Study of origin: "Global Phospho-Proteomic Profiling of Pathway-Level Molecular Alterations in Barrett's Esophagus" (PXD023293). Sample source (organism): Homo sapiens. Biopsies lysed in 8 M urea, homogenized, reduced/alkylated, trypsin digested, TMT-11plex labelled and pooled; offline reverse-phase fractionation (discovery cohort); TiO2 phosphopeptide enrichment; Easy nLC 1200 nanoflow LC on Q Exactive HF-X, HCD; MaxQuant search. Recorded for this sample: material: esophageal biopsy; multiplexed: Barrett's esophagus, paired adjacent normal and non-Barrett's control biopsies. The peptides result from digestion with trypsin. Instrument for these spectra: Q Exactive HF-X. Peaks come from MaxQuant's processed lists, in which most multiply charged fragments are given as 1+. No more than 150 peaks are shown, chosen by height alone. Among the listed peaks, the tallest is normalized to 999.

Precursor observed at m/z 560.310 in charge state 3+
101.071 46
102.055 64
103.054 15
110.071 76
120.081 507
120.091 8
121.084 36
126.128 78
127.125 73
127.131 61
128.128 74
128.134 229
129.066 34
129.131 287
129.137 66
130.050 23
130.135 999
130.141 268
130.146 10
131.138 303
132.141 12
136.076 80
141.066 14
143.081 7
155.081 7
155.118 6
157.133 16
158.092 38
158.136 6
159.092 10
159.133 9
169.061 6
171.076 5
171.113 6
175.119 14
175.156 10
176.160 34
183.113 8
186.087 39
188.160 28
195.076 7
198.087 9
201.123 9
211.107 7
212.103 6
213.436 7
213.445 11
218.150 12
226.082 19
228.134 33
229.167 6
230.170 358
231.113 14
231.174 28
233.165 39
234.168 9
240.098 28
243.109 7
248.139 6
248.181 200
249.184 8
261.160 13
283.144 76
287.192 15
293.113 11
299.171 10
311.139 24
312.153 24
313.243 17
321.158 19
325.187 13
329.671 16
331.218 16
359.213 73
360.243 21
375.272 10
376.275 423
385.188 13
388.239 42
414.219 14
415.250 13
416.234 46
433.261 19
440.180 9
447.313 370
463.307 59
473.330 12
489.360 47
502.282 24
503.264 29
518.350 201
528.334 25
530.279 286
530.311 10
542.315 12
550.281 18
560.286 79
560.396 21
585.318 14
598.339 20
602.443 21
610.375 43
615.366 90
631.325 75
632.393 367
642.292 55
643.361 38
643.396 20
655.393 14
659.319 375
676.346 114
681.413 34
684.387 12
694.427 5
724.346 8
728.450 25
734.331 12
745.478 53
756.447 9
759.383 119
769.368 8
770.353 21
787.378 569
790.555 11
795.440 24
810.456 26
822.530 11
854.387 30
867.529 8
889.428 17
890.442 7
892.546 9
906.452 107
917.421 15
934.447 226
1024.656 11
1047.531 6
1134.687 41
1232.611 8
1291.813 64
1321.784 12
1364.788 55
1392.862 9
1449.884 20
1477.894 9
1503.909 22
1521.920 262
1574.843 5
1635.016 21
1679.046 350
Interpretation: [+229.1629]-EGNEQFINAAK[+229.1629]
Confidence: very high, 99%
Alternative assignments: none in contention
Modified residues: a TMT 6/10/11-plex tag on the N-terminus and a TMT 6/10/11-plex tag on K11; Chemical formula: C68[13C]8H121N17[15N]2O23; Monoisotopic mass: 1677.9092 Da; Intensity explained: 73%; Backbone bonds with an ion: 10 of 10; Peptide ends: one end was not made by the enzyme; Stretches of unproven order: none
Annotation: immonium Q = 101.07; immonium E = 102.06; immonium F = 120.08; immonium F iso1 = 121.08; reporter = 126.13; reporter = 127.13; reporter = 127.13; reporter = 128.13; reporter = 128.13; reporter = 129.13; reporter = 129.14; reporter = 130.14; reporter = 130.14; reporter = 130.15; reporter = 131.14; reporter iso1 = 132.14; int. AA = 143.08; int. NA-28 = 158.09; int. NA = 186.09; int. IN = 228.13; tag ion = 230.17; tag ion iso1 = 231.17; int. FI-28 = 233.17; int. FI-28 iso1 = 234.17; int. FI = 261.16; int. INA = 299.17; a1 = 331.22; b1 = 359.21; y1 = 376.28; a2 = 388.24; b2 = 416.23; y2 = 447.31; a3 = 502.28; int. QFIN = 503.26; y3 = 518.35; b3 = 530.28; y4-17 = 615.37; a4 = 631.33; y4 = 632.39; b4-17 = 642.29; b4 = 659.32; y5-17 = 728.45; y5 = 745.48; a5 = 759.38; b5-18 = 769.37; b5-17 = 770.35; b5 = 787.38; y6 = 892.55; a6 = 906.45; b6-17 = 917.42; b6 = 934.45; b7 = 1047.53; b9 = 1232.61